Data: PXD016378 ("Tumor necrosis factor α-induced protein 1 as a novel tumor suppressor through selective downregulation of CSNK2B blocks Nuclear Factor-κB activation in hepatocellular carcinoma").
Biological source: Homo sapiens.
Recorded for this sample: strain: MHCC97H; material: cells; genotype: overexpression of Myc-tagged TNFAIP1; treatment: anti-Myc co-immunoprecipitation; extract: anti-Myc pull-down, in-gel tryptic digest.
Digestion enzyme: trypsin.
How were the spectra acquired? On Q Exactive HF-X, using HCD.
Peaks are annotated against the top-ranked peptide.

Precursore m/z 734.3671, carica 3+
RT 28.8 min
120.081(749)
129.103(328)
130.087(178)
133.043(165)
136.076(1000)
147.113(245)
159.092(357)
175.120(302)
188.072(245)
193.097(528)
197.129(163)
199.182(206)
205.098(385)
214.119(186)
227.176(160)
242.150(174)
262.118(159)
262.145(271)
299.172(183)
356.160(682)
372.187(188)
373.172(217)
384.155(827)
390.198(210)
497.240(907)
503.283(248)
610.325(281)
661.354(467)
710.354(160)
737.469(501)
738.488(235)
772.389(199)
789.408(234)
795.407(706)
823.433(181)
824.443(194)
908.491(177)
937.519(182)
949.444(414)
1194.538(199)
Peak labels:
147.11,y1 +K
390.20,y3 +QD
503.28,y4 +L
661.35,y6 +SA
789.41,y7 +Q
949.44,y8 +C[+57.0215]
1194.54,y10 +NM
384.16,b2 +[+57.0215]-YY
497.24,b3 +L
610.33,b4 +I
795.41,b6 +QG
908.49,b7 +L
129.10,y1-H2O
130.09,y1-NH3
372.19,y3-H2O
373.17,y3-NH3
772.39,y7-NH3
193.10,a1
356.16,a2
199.18,LI-CO internal
214.12,VN internal
227.18,LI internal
242.15,IQ internal
299.17,IQG internal
133.04,immonium C(cam)
136.08,immonium Y
Call: [+57.0215]-YYLIQGLVNMC[+57.0215]QSALQDK
ID confidence: 0.70
Precursor neutral mass: 2200.079 Da